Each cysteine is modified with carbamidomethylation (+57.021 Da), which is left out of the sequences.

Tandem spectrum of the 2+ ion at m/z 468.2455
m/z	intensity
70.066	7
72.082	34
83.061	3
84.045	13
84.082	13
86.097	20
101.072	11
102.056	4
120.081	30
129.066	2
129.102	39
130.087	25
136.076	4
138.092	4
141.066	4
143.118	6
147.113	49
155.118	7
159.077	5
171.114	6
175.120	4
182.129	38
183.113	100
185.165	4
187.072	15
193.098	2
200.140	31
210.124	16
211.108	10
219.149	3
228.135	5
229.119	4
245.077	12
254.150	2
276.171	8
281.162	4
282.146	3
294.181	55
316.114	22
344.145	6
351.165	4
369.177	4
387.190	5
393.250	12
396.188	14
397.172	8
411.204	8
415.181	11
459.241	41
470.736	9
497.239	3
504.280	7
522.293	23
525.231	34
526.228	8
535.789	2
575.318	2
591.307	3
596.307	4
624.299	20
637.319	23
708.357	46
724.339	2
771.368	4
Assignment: QVADEVFK - 99%
PTMs: none
Share of listed intensity explained: 72%
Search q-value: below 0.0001
Order not fixed by the main ion series: Q1-V2
Assignments: y(1) 147.113, y(2) 294.181, y(3) 393.250, y(4) 522.293, y(5) 637.319, y(6) 708.357, b(2) 228.135, y(1)-H2O 129.102, y(1)-NH3 130.087, y(2)-H2O 276.171, y(4)-H2O 504.280, b(2)-H2O 210.124, b(2)-NH3 211.108, b(3)-H2O 281.162, b(3)-NH3 282.146, b(4)-H2O 396.188, b(4)-NH3 397.172, b(5)-H2O 525.231, b(6)-H2O 624.299, b(7)-H2O 771.368, a(1) 101.072, a(2) 200.140, p-H2O²⁺ 459.241, VA-CO internal 143.118, AD-CO internal 159.077, VA internal 171.114, AD internal 187.072, EV internal 229.119, DE internal 245.077, ADE internal 316.114, DEV internal 344.145, VADE internal 415.181, imm V 72.082, imm E-H2O 84.045, imm K-NH3 84.082, imm E 102.056, imm F 120.081

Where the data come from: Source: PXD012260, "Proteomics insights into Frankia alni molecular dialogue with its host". Sample: Frankia alni ACN14a. Sample conditions: strain: ACN14a. Cleavage enzyme: trypsin. Instrument | Q Exactive.